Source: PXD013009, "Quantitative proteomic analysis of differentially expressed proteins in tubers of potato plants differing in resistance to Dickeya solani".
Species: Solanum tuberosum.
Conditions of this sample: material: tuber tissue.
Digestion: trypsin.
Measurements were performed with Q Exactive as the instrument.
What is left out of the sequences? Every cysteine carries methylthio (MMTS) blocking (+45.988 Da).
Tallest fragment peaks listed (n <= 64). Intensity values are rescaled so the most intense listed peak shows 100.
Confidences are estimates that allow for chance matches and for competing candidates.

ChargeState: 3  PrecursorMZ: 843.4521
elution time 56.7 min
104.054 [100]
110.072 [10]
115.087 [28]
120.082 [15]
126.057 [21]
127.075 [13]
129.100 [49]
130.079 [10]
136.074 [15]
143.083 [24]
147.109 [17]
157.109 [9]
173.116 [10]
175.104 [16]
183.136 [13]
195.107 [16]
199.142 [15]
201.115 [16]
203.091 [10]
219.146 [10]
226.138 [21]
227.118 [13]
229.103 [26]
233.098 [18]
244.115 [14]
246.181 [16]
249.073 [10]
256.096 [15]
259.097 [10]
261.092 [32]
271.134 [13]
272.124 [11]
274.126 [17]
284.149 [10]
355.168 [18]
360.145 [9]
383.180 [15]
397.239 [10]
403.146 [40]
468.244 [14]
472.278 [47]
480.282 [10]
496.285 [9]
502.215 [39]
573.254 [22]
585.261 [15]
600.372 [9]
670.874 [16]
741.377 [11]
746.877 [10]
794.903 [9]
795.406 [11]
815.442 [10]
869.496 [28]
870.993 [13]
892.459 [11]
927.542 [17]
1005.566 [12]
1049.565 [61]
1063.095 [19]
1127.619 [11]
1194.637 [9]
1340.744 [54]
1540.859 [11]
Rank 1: AAM[Oxidation]DNGVLTVTVPKEEEKKPEVK
Est. probability: 0.90
Other contenders: none in contention
Calculated monoisotopic mass: 2527.3204 Da | Protein match: SHSP domain-containing protein (KY290_011464, A0ABQ7W0R6) | Residues: 125-147
Marked peaks:
m/z 246.181: y2
m/z 472.278: y4
m/z 600.372: y5
m/z 1340.744: y11
m/z 670.874: y11 2+
m/z 1540.859: y13
m/z 870.993: y15 2+
m/z 927.542: y16 2+
m/z 143.083: b2
m/z 115.087: a2
m/z 741.377: int(PKEEEK)
m/z 104.054: immonium M